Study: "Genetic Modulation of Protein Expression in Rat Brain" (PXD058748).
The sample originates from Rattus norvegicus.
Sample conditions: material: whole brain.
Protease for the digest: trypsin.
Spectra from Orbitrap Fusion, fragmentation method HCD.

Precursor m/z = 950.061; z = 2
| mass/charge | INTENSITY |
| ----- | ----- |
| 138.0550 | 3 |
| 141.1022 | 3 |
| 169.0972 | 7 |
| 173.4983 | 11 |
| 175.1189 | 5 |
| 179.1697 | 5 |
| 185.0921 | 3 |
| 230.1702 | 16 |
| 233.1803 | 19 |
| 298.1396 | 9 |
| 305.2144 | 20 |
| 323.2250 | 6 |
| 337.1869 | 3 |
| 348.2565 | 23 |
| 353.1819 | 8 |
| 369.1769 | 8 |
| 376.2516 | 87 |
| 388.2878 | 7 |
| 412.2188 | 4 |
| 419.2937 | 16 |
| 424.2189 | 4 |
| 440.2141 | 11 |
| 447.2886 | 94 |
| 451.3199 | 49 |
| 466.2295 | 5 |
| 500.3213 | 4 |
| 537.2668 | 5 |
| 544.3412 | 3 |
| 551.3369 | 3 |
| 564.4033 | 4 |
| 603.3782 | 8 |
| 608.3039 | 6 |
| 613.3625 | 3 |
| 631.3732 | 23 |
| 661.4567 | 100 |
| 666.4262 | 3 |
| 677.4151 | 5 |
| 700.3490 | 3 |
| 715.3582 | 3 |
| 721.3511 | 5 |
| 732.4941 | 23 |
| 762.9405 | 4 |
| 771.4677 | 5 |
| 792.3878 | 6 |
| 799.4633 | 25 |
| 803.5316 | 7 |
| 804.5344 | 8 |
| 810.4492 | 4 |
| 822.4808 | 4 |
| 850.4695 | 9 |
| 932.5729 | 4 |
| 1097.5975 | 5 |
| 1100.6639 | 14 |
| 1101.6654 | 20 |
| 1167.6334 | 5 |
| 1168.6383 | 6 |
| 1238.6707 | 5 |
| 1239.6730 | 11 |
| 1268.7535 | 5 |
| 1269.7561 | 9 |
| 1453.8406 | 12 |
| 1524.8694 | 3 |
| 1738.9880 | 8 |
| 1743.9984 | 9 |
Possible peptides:
- [TMTpro]-AAPSPAPAEAAPLK[TMTpro] [very high]
PTMs: a TMTpro tag on the N-terminus and a TMTpro tag on K14
Formula: C74[13C]14H145N17[15N]4O24
Intensity explained: 72%
Protein match: BAG family molecular chaperone regulator 3 (Bag3, Q156J1)
Residues: 398-411
Taxon: Rattus norvegicus
Precursor neutral mass: 1898.107 Da
Peaks accounted for: 141.1022 is int AP-CO, 169.0972 is int AP, 185.0921 is int PS, 298.1396 is int PAE, 305.2144 is intact tag, 337.1869 is int PAPA, 348.2565 is a1, 353.1819 is int APSP, 369.1769 is int APAE, 376.2516 is b1, 419.2937 is a2, 440.2141 is int PAEAA, 447.2886 is b2, 451.3199 is y1, 466.2295 is int PAPAE, 537.2668 is int PAPAEA, 544.3412 is b3, 564.4033 is y2, 603.3782 is a4, 613.3625 is b4-H2O, 631.3732 is b4, 661.4567 is y3, 732.4941 is y4, 771.4677 is a6, 799.4633 is b6, 803.5316 is y5, 932.5729 is y6, 1100.6639 is y8, 1167.6334 is b10, 1168.6383 is b10 iso1, 1238.6707 is b11, 1268.7535 is y10